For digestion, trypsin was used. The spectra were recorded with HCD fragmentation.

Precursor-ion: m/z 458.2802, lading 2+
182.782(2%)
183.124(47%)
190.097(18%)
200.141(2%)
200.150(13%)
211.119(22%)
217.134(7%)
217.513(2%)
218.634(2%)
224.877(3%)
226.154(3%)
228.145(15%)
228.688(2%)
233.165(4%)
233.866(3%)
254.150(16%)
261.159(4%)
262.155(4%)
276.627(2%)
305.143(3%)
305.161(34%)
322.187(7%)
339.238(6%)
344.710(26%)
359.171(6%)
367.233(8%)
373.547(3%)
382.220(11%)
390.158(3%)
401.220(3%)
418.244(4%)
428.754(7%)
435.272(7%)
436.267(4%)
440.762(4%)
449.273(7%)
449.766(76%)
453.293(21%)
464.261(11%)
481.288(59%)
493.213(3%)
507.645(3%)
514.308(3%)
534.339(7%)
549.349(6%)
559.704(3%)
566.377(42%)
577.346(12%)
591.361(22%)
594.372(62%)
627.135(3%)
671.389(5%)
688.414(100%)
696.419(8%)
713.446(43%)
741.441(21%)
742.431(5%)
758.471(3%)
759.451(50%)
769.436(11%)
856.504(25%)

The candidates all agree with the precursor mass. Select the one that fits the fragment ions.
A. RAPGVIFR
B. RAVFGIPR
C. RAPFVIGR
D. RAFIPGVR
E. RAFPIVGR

The answer is RAPGVIFR, option A.

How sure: 99%
Ion assignments: 322.187 y2; 435.272 y3; 534.339 y4; 591.361 y5; 688.414 y6; 344.710 y6²⁺; 759.451 y7; 228.145 b2; 382.220 b4; 481.288 b5; 594.372 b6; 741.441 b7; 305.161 y2-NH3; 418.244 y3-NH3; 671.389 y6-NH3; 742.431 y7-NH3; 211.119 b2-NH3; 464.261 b5-NH3; 577.346 b6-NH3; 200.150 a2; 453.293 a5; 566.377 a6; 713.446 a7; 449.273 parent-H2O²⁺; 449.766 parent-NH3²⁺; 233.165 int IF-CO; 254.150 int PGV; 261.159 int IF; 367.233 int PGVI